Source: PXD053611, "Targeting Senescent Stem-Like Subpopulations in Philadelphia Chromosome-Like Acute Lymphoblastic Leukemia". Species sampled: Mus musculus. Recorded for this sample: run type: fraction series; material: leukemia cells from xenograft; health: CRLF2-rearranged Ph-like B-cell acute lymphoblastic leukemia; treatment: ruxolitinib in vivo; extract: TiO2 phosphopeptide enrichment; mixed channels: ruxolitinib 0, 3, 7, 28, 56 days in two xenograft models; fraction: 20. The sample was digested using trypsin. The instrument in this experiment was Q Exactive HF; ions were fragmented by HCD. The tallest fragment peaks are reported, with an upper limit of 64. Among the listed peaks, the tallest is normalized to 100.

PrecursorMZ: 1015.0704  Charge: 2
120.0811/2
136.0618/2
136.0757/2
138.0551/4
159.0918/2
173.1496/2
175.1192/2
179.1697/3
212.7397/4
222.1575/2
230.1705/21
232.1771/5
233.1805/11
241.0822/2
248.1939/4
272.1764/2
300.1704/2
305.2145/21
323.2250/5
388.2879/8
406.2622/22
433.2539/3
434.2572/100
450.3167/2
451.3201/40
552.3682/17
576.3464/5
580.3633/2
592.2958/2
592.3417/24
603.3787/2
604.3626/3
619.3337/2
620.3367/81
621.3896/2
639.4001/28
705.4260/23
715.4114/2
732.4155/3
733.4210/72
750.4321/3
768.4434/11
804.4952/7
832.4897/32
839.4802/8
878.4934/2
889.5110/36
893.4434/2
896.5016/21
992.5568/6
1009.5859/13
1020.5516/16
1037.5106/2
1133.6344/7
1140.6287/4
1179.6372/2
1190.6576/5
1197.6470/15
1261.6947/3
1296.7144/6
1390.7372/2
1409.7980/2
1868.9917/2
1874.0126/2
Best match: (+304.21)-EWLVGMLGAESTK(+304.21), 99%
Mods: a TMTpro tag on the N-terminus and a TMTpro tag on K13 | Theoretical neutral mass: 2028.1211 Da | Precursor mass error: +2.5 ppm | Matched intensity: 86% | Backbone bonds with an ion: 12 of 12 | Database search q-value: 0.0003 | Measured neutral mass: 2028.126 Da | Order not fixed by the main ion series: none
Fragment matches: 159.09 immonium W | 272.18 int. WL-CO | 300.17 int. WL | 305.21 whole tag | 406.26 a1+ | 434.26 b1+ | 451.32 y1+ | 552.37 y2+ | 592.34 a2+ | 620.34 b2+ | 621.39 y3-H2O+ | 639.40 y3+ | 705.43 a3+ | 715.41 b3-H2O+ | 733.42 b3+ | 750.43 y4-H2O+ | 768.44 y4+ | 804.50 a4+ | 832.49 b4+ | 839.48 y5+ | 878.49 y6-H2O+ | 889.51 b5+ | 896.50 y6+ | 992.56 y7-NH3+ | 1009.59 y7+ | 1020.55 b6+ | 1133.63 b7+ | 1140.63 y8+ | 1179.64 y9-H2O+ | 1190.66 b8+ | 1197.65 y9+ | 1261.69 b9+ | 1296.71 y10+ | 1390.74 b10+ | 1409.80 y11+